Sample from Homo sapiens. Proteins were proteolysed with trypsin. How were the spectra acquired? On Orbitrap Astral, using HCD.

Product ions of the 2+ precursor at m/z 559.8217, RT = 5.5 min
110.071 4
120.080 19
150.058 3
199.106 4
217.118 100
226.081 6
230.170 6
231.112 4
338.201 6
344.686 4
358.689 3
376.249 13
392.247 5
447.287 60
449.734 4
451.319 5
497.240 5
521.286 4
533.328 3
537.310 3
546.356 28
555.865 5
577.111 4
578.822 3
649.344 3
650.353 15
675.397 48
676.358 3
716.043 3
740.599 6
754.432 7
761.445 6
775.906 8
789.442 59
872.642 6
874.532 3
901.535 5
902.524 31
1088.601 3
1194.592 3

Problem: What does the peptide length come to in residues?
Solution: 8 amino acid residues.

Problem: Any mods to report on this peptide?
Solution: Yes - a TMTpro tag on the N-terminus.

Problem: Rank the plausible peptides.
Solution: (tmtpro)-AAVENLPT
Posterior probability: 99%

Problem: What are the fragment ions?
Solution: [(217.118, "y2"), (376.249, "b1"), (447.287, "b2"), (546.356, "b3"), (675.397, "b4"), (789.442, "b5"), (902.524, "b6"), (199.106, "y2-H2O"), (761.445, "a5"), (874.532, "a6")]

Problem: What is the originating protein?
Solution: Importin subunit beta-1 (KPNB1, Q14974), residues 28 to 35.

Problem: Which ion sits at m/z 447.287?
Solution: The ion observed at m/z 447.287 is b2. It represents the first 2 residues (AA), charge 1+.